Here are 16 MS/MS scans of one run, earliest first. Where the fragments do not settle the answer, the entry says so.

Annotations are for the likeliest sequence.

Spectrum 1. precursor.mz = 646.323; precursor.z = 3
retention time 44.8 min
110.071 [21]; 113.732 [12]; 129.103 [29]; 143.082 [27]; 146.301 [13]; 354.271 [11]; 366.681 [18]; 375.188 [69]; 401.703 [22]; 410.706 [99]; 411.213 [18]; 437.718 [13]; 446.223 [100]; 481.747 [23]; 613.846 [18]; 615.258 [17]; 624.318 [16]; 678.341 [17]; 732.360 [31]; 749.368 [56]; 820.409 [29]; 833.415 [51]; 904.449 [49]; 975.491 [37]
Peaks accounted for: {"y7": 732.36, "y7++": 366.68, "y8": 833.42, "y9": 904.45, "y10": 975.49, "b7": 678.34, "b8": 749.37, "b8++": 375.19, "b9": 820.41, "b9++": 410.71, "b10++": 446.22, "b11++": 481.75, "y1-H2O": 129.10, "b9-H2O++": 401.70, "b10-NH3++": 437.72, "internal AA": 143.08, "imm H": 110.07}
Leading candidate: QQHAAAAAAAAAATNQQGSAK (high, 90%)
Theoretical neutral mass: 1935.9511 Da; Organism: Mus musculus; Measured neutral mass: 1935.947 Da

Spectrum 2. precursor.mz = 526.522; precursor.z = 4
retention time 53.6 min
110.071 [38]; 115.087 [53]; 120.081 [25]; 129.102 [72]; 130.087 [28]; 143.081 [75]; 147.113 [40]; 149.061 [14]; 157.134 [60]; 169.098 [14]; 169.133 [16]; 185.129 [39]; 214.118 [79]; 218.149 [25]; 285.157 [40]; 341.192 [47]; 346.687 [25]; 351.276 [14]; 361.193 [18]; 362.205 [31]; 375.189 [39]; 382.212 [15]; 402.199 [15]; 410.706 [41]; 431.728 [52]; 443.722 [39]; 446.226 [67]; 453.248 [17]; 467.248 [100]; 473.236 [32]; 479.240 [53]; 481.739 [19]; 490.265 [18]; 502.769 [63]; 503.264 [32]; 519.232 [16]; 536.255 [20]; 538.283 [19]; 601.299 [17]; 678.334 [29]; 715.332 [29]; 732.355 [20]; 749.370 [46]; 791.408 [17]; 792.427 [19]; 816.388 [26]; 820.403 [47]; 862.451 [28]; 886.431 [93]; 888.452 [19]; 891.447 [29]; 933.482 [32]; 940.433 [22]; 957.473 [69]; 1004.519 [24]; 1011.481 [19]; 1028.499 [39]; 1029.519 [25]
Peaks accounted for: {"y1": 147.11, "y2": 218.15, "y4": 362.21, "y5": 490.27, "y7": 732.36, "y9": 886.43, "y9++": 443.72, "y10": 957.47, "y10++": 479.24, "y11": 1028.50, "b2": 185.13, "b8": 791.41, "b9": 862.45, "b9++": 431.73, "b10": 933.48, "b10++": 467.25, "b11": 1004.52, "b11++": 502.77, "b12++": 538.28, "y1-H2O": 129.10, "y1-NH3": 130.09, "y5-NH3": 473.24, "y6-NH3": 601.30, "y7-NH3": 715.33, "y10-NH3": 940.43, "y11-NH3": 1011.48, "b20-NH3++": 891.45, "a2": 157.13, "internal AA-CO": 115.09, "internal AA": 143.08, "internal AAA": 214.12, "internal AAAA": 285.16, "imm H": 110.07}
Leading candidate: LAQQHAAAAAAAAAAT[Dehydrated]NQQGSAK (high, 85%)
Theoretical neutral mass: 2102.0617 Da; Organism: Mus musculus; Measured neutral mass: 2102.059 Da

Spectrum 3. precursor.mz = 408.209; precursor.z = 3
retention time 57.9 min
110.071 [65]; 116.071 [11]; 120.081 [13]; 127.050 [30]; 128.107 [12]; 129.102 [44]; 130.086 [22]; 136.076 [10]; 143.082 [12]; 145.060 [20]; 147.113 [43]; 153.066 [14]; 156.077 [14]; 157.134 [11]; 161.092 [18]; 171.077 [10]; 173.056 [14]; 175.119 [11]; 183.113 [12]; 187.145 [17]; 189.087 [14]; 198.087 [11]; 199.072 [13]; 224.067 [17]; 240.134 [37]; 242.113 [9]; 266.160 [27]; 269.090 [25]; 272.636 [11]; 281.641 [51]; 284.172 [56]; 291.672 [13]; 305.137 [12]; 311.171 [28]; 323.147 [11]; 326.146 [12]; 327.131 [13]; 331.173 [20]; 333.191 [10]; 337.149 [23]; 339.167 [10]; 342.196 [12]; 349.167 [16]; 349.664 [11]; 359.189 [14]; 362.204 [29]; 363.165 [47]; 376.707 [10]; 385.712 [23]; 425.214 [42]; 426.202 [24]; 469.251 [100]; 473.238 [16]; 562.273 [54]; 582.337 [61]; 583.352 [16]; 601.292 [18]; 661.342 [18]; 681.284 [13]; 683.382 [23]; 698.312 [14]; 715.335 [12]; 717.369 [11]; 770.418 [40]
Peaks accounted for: {"y1": 147.11, "y2": 284.17, "y4": 469.25, "y5": 582.34, "y5++": 291.67, "y6": 683.38, "y6++": 342.20, "y7": 770.42, "y7++": 385.71, "b3": 269.09, "y1-H2O": 129.10, "y1-NH3": 130.09, "y2-H2O": 266.16, "y6-H2O++": 333.19, "y7-H2O++": 376.71, "a2": 127.05, "internal GQH": 323.15, "imm H": 110.07}
Leading candidate: D[Dehydrated]GNLASTLGQHK (moderate, 65%)
Measured neutral mass: 1221.605 Da

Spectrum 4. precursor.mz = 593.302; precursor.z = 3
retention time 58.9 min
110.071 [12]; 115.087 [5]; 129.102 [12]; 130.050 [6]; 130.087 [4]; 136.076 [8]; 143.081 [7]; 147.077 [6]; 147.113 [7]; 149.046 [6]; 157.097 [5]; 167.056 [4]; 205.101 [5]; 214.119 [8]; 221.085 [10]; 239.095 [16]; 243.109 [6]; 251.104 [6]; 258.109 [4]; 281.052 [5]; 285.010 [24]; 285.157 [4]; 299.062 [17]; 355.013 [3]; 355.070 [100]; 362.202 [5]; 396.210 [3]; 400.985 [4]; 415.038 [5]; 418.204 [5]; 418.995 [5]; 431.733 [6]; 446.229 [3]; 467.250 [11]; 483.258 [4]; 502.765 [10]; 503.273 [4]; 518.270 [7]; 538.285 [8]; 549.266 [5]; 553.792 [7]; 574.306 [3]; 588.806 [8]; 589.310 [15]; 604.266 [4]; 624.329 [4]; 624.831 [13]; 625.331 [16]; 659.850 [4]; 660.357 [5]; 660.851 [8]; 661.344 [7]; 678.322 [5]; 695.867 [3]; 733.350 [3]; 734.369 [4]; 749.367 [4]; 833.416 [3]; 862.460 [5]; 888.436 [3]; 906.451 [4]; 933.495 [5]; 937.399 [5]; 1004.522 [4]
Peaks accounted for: {"y1": 147.08, "y16++": 733.35, "b8++": 396.21, "b9": 862.46, "b9++": 431.73, "b10": 933.50, "b10++": 467.25, "b11": 1004.52, "b11++": 502.77, "b12++": 538.29, "y1-NH3": 130.05, "y2-NH3": 258.11, "imm H": 110.07}
Leading candidate: LAQQHAAAAAAAAAATNQQ (moderate, 80%)
Measured neutral mass: 1776.884 Da

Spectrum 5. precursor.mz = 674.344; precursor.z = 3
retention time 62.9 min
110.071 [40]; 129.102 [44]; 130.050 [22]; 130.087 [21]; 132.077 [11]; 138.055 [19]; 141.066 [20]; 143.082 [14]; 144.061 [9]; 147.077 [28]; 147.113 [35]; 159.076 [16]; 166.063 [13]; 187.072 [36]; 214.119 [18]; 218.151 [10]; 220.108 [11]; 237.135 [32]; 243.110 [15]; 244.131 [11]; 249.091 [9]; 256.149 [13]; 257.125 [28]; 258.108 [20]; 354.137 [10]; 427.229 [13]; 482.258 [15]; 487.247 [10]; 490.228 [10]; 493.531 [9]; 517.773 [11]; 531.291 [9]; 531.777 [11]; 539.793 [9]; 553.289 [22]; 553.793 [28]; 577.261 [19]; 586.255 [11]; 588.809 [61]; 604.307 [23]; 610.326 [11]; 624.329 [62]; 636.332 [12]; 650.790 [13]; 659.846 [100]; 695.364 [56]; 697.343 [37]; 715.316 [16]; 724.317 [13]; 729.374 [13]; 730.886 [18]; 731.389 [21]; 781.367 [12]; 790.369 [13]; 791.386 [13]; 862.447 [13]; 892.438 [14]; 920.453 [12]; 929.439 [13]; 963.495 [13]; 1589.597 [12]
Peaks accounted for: {"y1": 147.08, "y4": 490.23, "b2": 244.13, "b9": 963.50, "b9++": 482.26, "b10++": 517.77, "b11++": 553.29, "b12++": 588.81, "b13++": 624.33, "b14++": 659.85, "b15++": 695.36, "b16++": 730.89, "y1-NH3": 130.05, "y2-H2O": 257.13, "y2-NH3": 258.11, "internal AAA": 214.12, "imm H": 110.07, "b11++ M+1": 553.79, "b16++ M+1": 731.39}
Leading candidate: DKLAQQHAAAAAAAAAATNQQ (very high, 99%)
Theoretical neutral mass: 2020.0086 Da; Organism: Mus musculus; Measured neutral mass: 2020.010 Da

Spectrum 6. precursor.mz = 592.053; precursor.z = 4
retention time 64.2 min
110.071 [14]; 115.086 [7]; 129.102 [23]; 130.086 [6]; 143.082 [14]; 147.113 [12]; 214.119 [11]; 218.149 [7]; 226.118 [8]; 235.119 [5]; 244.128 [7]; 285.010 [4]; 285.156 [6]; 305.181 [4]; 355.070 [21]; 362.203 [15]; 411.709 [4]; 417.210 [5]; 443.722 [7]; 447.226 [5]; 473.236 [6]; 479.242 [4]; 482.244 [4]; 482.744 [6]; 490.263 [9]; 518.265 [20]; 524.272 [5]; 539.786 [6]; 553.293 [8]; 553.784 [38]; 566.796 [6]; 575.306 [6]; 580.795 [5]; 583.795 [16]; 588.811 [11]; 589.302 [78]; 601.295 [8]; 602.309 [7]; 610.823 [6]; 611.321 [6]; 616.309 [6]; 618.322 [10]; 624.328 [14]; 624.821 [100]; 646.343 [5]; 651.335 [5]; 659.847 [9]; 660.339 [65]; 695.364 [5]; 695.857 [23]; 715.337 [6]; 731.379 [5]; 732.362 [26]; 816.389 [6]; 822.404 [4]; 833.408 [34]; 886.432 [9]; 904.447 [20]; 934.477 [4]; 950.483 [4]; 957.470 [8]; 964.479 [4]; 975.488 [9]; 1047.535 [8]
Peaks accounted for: {"y1": 147.11, "y2": 218.15, "y3": 305.18, "y4": 362.20, "y5": 490.26, "y6": 618.32, "y7": 732.36, "y8": 833.41, "y8++": 417.21, "y9": 904.45, "y10": 975.49, "b2": 244.13, "b7": 822.40, "b7++": 411.71, "b8++": 447.23, "b9": 964.48, "b9++": 482.74, "b10++": 518.27, "b11++": 553.78, "b12++": 589.30, "b13++": 624.82, "b14++": 660.34, "b15++": 695.86, "b16++": 731.38, "y1-H2O": 129.10, "y1-NH3": 130.09, "y5-NH3": 473.24, "y6-NH3": 601.30, "y7-NH3": 715.34, "y8-NH3": 816.39, "y9-H2O": 886.43, "y9-H2O++": 443.72, "y10-H2O": 957.47, "y10-H2O++": 479.24, "b2-H2O": 226.12, "b12-NH3++": 580.80, "b13-NH3++": 616.31, "b14-H2O++": 651.34, "internal AA-CO": 115.09, "internal AA": 143.08, "internal AAA": 214.12, "internal AAAA": 285.16, "imm H": 110.07}
Leading candidate: DKLAQ[Deamidated]QHAAAAAAAAAATNQQGSAK (low, 50%); else DKLAQQ[Deamidated]HAAAAAAAAAATNQQGSAK (low, 45%)
The fragments leave the site open.
Organism: Mus musculus; Measured neutral mass: 2364.183 Da

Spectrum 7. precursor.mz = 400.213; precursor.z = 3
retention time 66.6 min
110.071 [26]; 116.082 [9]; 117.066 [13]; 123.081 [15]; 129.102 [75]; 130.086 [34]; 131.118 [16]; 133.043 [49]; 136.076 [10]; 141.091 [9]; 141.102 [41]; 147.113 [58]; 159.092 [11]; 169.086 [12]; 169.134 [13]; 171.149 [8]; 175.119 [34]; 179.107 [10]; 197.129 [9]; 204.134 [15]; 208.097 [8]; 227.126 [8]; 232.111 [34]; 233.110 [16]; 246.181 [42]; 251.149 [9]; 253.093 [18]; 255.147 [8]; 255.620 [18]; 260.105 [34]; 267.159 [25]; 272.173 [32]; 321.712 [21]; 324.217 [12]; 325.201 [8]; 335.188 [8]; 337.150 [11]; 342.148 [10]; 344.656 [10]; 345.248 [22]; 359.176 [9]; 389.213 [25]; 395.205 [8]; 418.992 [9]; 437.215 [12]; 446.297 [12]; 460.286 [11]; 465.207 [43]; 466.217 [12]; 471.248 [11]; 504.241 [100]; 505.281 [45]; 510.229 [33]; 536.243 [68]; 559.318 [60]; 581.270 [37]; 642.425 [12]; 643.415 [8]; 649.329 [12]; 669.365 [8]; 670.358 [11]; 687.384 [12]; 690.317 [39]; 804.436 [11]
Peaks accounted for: {"y1": 147.11, "y2": 246.18, "y3": 345.25, "y4": 505.28, "y7": 804.44, "y8++": 471.25, "b3": 395.21, "b4": 510.23, "b4++": 255.62, "b5": 581.27, "y1-H2O": 129.10, "y1-NH3": 130.09, "a1": 117.07, "internal C[Carbamidomethyl]VV": 359.18, "internal LHDA": 437.22, "imm H": 110.07, "imm C(cam)": 133.04}
Leading candidate: [Carbamidomethyl]-SLHDALC[Carbamidomethyl]VVK (moderate, 65%)
Measured neutral mass: 1197.617 Da

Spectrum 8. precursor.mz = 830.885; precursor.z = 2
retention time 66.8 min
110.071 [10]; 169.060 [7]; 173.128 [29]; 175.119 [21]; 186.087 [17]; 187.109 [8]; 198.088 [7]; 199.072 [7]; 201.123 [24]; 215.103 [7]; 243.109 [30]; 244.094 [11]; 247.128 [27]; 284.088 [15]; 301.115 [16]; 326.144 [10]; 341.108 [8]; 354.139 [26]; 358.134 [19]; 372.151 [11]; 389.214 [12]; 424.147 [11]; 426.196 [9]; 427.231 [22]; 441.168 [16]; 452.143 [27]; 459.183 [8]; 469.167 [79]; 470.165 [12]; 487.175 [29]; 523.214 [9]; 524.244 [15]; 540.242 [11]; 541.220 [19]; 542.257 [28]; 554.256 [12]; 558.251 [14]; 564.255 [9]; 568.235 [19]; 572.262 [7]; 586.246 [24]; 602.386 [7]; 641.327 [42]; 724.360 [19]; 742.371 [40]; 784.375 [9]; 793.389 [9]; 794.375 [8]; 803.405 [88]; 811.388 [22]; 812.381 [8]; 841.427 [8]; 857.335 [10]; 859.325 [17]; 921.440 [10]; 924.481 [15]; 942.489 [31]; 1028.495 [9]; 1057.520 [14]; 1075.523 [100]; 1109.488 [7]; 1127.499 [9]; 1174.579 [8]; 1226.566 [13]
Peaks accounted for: {"y2": 247.13, "y10": 1075.52, "y11": 1174.58, "b3": 244.09, "b4": 372.15, "b5": 487.18, "b6": 586.25, "b11": 1127.50, "b11++": 564.26, "b12": 1226.57, "y10-H2O": 1057.52, "b2-H2O": 169.06, "b4-H2O": 354.14, "b5-H2O": 469.17, "b6-H2O": 568.24, "b11-H2O": 1109.49, "a5": 459.18, "a6": 558.25, "internal GGQ": 243.11, "internal GQD": 301.12, "internal GGQD": 358.13, "internal PSNK": 427.23, "internal PSNKD": 542.26, "internal PSNKDV": 641.33}
Leading candidate: EGGQDVPSNKDVTSLD (high, 90%)
Theoretical neutral mass: 1659.7588 Da; Organism: Mus musculus; Measured neutral mass: 1659.755 Da

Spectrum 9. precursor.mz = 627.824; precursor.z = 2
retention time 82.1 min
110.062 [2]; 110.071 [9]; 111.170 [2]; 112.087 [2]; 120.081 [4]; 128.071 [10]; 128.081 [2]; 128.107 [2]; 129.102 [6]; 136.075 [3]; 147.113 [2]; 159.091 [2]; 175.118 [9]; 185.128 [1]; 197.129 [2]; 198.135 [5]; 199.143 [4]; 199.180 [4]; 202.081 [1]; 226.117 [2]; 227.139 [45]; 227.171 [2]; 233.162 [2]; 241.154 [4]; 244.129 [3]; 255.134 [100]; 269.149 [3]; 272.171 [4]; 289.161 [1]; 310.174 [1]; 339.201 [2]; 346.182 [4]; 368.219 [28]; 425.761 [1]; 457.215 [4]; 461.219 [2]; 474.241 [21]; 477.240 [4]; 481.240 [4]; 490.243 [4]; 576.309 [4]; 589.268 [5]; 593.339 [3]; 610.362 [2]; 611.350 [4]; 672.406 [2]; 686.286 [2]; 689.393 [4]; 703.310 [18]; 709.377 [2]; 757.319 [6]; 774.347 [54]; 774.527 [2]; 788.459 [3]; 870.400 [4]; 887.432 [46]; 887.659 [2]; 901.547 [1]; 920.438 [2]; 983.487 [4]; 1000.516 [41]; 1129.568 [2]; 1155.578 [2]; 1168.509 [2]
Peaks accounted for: {"y1": 175.12, "y2": 289.16, "y3": 346.18, "y4": 474.24, "y5": 589.27, "y6": 703.31, "y7": 774.35, "y8": 887.43, "y9": 1000.52, "y10": 1129.57, "b2": 255.13, "b3": 368.22, "y4-NH3": 457.22, "y6-NH3": 686.29, "y7-NH3": 757.32, "y8-NH3": 870.40, "y9-NH3": 983.49, "a2": 227.14, "internal IA": 185.13, "imm R-NH3": 112.09}
Leading candidate: [Delta:H(2)C(2)]-VEIIANDQGNR (low, 40%); else [Delta:H(2)C(2)]-VEILANDQGNR (low, 40%)
I/L variants: identical fragment masses.
Measured neutral mass: 1253.633 Da

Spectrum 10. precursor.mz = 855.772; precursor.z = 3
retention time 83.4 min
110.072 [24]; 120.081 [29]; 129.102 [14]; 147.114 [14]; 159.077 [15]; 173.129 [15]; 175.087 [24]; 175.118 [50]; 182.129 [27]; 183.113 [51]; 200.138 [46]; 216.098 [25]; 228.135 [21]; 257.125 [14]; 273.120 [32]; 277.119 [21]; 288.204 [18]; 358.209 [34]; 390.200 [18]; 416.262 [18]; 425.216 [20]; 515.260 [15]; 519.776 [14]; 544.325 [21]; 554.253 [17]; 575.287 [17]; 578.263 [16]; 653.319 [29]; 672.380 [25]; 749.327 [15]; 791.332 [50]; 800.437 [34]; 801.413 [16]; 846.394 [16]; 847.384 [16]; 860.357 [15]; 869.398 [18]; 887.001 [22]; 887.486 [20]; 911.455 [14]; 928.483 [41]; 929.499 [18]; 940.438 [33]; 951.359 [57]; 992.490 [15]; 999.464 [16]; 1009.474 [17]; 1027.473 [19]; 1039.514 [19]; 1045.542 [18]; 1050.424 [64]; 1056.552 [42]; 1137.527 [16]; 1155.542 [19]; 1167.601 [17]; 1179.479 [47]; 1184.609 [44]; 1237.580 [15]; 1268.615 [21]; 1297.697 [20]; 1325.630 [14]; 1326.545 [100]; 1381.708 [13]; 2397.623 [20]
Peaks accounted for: {"y1": 175.12, "y2": 288.20, "y3": 416.26, "y4": 544.33, "y5": 672.38, "y6": 800.44, "y7": 928.48, "y8": 1056.55, "y9": 1184.61, "y10": 1297.70, "b4": 425.22, "b5": 554.25, "b6": 653.32, "b8": 869.40, "b9": 940.44, "b10": 1027.47, "b11": 1155.54, "b11++": 578.26, "b12": 1268.62, "b13": 1381.71, "y7-NH3": 911.46, "y8-NH3": 1039.51, "y9-NH3": 1167.60, "b10-H2O": 1009.47, "b11-H2O": 1137.53, "imm H": 110.07}
Leading candidate: SSHLEVSQ[Deamidated]ASQLLQQQQQQQLR (very high, 98%)
Theoretical neutral mass: 2564.2943 Da; Organism: Mus musculus; Measured neutral mass: 2564.294 Da

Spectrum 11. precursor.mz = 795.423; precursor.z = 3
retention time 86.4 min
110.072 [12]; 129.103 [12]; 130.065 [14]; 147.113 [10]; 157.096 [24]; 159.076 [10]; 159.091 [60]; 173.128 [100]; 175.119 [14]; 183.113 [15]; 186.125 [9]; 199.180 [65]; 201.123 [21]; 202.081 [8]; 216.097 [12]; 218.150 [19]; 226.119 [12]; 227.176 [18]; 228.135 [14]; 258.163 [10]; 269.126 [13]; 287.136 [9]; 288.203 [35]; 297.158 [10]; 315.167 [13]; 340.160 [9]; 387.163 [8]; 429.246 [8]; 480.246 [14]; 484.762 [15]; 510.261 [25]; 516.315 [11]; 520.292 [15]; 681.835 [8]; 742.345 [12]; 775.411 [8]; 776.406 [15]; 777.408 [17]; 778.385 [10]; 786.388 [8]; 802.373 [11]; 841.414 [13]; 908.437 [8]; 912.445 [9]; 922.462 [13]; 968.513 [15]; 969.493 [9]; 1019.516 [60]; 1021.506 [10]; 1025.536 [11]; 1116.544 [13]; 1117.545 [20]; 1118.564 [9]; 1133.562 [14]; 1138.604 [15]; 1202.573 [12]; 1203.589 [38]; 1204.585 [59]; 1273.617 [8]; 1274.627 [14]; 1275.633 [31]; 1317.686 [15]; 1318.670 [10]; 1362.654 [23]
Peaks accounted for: {"y1": 147.11, "y2": 218.15, "y4": 480.25, "y8": 922.46, "y9": 1019.52, "y9++": 510.26, "y10": 1133.56, "y12": 1317.69, "b2": 227.18, "b9": 968.51, "b9++": 484.76, "y1-H2O": 129.10, "y2-NH3": 201.12, "y3-H2O": 315.17, "y10-NH3": 1116.54, "a2": 199.18, "internal NPQ": 340.16}
Leading candidate: LIGDAAK[Carbamidomethyl]NQVALNPQNTVFDAK (very low, 15%); else [Carbamidomethyl]-LIGDAAKNQVALNPQNTVFDAK (very low, 5%); else LIGD[Carbamidomethyl]AAKNQVALNPQNTVFDAK (very low, 5%)
The fragments leave the site open.
Measured neutral mass: 2383.247 Da

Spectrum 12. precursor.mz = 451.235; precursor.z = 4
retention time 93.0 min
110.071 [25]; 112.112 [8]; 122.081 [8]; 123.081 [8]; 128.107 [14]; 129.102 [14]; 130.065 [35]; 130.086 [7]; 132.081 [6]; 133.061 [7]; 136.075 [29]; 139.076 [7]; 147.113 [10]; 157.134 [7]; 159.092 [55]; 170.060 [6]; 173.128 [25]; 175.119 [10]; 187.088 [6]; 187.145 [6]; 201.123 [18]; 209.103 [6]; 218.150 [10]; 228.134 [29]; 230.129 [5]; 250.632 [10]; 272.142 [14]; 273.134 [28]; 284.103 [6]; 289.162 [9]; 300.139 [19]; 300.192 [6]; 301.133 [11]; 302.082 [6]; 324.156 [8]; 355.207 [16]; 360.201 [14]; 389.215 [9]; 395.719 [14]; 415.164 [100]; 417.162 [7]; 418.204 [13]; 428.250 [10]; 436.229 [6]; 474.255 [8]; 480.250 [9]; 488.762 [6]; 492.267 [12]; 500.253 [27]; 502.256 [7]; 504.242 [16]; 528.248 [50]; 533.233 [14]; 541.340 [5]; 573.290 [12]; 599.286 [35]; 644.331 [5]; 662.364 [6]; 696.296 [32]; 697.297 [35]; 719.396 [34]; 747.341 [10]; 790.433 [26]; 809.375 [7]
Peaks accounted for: {"y1": 147.11, "y2": 218.15, "y3": 355.21, "y4": 492.27, "y7": 719.40, "y7++": 360.20, "y8": 790.43, "y8++": 395.72, "y9++": 488.76, "b2": 300.14, "b3": 415.16, "b4": 528.25, "b5": 599.29, "y1-H2O": 129.10, "y1-NH3": 130.09, "y2-NH3": 201.12, "y4-H2O": 474.26, "y9-NH3++": 480.25, "a1": 112.11, "a2": 272.14, "a4": 500.25, "internal HA": 209.10, "internal IN": 228.13, "imm H": 110.07, "imm W": 159.09}
Leading candidate: [Delta:H(2)C(2)]-IC[Carbamidomethyl]DIAINWAGGLHHAK (high, 90%)
Theoretical neutral mass: 1800.9094 Da; Organism: Mus musculus; Measured neutral mass: 1800.911 Da

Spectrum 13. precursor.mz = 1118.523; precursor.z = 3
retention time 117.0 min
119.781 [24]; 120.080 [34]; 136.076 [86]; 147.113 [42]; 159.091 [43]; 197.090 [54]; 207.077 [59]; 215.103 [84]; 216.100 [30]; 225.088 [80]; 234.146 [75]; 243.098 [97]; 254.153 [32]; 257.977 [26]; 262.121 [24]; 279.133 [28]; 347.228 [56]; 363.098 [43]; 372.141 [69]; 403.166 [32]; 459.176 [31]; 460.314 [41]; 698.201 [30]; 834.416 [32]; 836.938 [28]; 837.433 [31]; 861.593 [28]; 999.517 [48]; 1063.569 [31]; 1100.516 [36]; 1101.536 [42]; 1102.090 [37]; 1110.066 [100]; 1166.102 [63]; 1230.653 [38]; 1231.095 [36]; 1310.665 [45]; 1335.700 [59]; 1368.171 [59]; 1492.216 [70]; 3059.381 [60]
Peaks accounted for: {"y1": 147.11, "y2": 234.15, "y3": 347.23, "y4": 460.31, "y15": 1335.70, "y18++": 836.94, "y23++": 1110.07, "y25++": 1230.65, "y26++": 1310.67, "y27++": 1368.17, "b2": 243.10, "b3": 372.14, "b4": 459.18, "y21-NH3++": 999.52, "b2-H2O": 225.09, "a2": 215.10, "internal GGT": 216.10, "internal SC[Carbamidomethyl]D": 363.10, "imm F": 120.08, "y18++ M+1": 837.43}
Leading candidate: [Acetyl]-EAESC[Carbamidomethyl]DC[Carbamidomethyl]LQGFQLTHSLGGGTGSGMGTLLISK (very low, 35%)
Measured neutral mass: 3352.547 Da

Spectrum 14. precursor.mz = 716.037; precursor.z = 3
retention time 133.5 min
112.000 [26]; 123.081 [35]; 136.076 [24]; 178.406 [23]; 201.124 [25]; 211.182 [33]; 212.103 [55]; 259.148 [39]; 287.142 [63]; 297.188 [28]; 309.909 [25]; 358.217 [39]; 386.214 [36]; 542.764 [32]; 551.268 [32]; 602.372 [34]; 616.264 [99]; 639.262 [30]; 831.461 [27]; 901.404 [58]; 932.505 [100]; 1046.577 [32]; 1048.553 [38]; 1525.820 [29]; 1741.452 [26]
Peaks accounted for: {"y8": 831.46, "y9": 932.51, "b2": 287.14, "b3": 386.21, "b5": 616.26, "b8": 901.40, "a2": 259.15, "a3": 358.22, "internal VT": 201.12}
Leading candidate: [Delta:H(2)C(2)]-M[Oxidation]LVDDIGDVTITNDGATILK (low, 40%)
Measured neutral mass: 2145.089 Da

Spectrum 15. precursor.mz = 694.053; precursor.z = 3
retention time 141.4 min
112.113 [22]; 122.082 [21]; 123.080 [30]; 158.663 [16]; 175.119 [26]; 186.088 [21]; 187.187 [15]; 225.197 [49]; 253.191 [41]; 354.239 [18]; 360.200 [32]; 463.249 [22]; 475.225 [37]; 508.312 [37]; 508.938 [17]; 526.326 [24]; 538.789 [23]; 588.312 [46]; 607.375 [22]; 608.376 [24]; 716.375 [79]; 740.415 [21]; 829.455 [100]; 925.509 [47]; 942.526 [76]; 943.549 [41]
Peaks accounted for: {"y1": 175.12, "y3": 360.20, "y4": 475.23, "y5": 588.31, "y6": 716.38, "y7": 829.46, "y8": 942.53, "b2": 253.19, "b3": 354.24, "b5": 526.33, "b7": 740.42, "b9": 925.51, "b5-H2O": 508.31, "b6-H2O": 607.38, "a1": 112.11, "a2": 225.20, "internal NA": 186.09}
Leading candidate: [Delta:H(2)C(2)]-ILTATVDNANVLLQIDNAR (high, 85%)
Theoretical neutral mass: 2079.1324 Da; Organism: Homo sapiens; Measured neutral mass: 2079.137 Da

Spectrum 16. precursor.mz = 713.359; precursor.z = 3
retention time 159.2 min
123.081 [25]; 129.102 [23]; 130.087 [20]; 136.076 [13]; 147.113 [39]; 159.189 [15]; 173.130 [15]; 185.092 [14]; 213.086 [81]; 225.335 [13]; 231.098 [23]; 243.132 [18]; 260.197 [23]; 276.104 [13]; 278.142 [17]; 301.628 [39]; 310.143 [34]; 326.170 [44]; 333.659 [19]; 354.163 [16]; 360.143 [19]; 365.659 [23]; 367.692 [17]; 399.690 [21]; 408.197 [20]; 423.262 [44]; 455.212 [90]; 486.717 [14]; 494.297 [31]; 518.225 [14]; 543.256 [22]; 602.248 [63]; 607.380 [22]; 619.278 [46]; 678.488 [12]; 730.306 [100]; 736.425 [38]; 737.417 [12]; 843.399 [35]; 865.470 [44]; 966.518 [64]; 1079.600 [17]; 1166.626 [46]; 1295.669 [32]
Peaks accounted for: {"y1": 147.11, "y2": 260.20, "y3": 423.26, "y4": 494.30, "y5": 607.38, "y6": 736.43, "y7": 865.47, "y8": 966.52, "y9": 1079.60, "y10": 1166.63, "y11": 1295.67, "b2": 213.09, "b3": 326.17, "b4": 455.21, "b5": 602.25, "b6": 730.31, "b7": 843.40, "y1-H2O": 129.10, "y1-NH3": 130.09, "a2": 185.09, "internal TE": 231.10, "internal LE": 243.13, "internal TEE": 360.14, "internal LEM[Oxidation]Q": 518.23, "imm Y": 136.08}
Leading candidate: [Delta:H(2)C(2)]-ADLEM[Oxidation]QIESLTEELAYLK (high, 90%)
Theoretical neutral mass: 2137.0501 Da; Organism: Homo sapiens; Measured neutral mass: 2137.055 Da

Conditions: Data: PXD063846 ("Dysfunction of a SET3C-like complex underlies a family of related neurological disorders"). Sampled organism(s): Mus musculus. Sample details: strain: Flp-In T-REx 293; material: cells; genotype: TBLR1 knockout; treatment: bait: wild-type TBLR1-mCherry. Digest: trypsin. The spectra were recorded with HCD fragmentation.